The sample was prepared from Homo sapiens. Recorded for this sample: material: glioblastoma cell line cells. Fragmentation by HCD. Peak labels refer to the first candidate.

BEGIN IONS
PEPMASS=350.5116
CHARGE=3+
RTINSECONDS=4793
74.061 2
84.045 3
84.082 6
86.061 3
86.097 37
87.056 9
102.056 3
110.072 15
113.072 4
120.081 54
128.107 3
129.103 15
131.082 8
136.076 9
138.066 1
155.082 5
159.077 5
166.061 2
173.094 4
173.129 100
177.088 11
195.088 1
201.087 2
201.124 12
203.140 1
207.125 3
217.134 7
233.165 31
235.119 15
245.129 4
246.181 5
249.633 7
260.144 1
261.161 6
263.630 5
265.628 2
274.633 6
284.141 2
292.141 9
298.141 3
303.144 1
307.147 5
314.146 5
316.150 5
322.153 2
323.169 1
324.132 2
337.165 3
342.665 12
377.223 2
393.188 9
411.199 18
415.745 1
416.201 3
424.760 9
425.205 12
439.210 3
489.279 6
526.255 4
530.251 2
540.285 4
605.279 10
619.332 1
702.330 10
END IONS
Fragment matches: 86.097 [Imm-L/I] | 110.072 [Imm-H] | 120.081 [Imm-F] | 155.082 [internal PG] | 159.077 [y2-H2O] | 173.129 [a2] | 177.088 [y2] | 195.088 [internal GH] | 201.124 [b2] | 207.125 [internal HP-CO] | 217.134 [internal FP-CO] | 233.165 [internal LF-CO] | 235.119 [internal HP] | 245.129 [internal FP] | 261.161 [internal LF] | 265.628 [y5-H2O^2] | 274.633 [y5^2] | 292.141 [internal PGH] | 303.144 [y6^2] | 314.146 [y3] | 322.153 [internal PHS] | 342.665 [y7-H2O^2] | 393.188 [y4-H2O] | 411.199 [y4] | 416.201 [y8-H2O^2] | 425.205 [y8^2] | 439.210 [internal FPGH] | 526.255 [internal PGHPH] | 530.251 [y5-H2O] | 605.279 [y6] | 702.330 [y7]
Peptide: SLFPGHPHSA
Match probability: 0.99
Chemical formula: C48H68N14O13
Monoisotopic mass: 1048.5090 Da
Precursor error: +3.7 ppm
Share of listed intensity explained: 75%
Protein: Prolow-density lipoprotein receptor-related protein 1 (LRP1, Q07954)
Protein positions: 3880-3889
Organism: Homo sapiens
Observed mass: 1048.513 Da